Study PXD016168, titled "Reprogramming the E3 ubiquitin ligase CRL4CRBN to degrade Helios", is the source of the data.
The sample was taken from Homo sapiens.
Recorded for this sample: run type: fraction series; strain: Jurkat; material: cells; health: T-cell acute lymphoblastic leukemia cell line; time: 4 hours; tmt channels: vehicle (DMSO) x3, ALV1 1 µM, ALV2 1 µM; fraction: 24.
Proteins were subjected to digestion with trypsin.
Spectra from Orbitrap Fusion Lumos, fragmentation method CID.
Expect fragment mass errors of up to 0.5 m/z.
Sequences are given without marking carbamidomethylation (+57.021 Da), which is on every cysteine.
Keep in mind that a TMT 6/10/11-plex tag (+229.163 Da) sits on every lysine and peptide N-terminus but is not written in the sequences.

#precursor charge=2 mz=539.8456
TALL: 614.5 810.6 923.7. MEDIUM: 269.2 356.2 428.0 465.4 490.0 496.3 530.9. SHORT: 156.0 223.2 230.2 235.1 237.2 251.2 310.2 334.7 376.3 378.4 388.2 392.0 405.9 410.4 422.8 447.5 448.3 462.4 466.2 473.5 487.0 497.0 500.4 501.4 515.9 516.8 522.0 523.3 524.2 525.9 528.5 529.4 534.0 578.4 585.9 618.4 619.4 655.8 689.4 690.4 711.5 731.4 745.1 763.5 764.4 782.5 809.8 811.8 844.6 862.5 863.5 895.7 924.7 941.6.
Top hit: SALLPVLH
Confidence: 0.95
Alternative assignments: none
Modified residues: only the fixed ones
Theoretical neutral mass: 1077.6749 Da
Bond coverage: 5 of 7
Measured neutral mass: 1077.677 Da
Interpreted peaks:
156.0 → y1
251.2 → y2-H2O
269.2 → y2
465.4 → y4
466.2 → y4 isotope
501.4 → b3
530.9 → precursor-H2O²⁺
578.4 → y5
614.5 → b4
711.5 → b5
782.5 → a6
810.6 → b6
811.8 → b6 isotope
895.7 → a7
923.7 → b7
924.7 → b7 isotope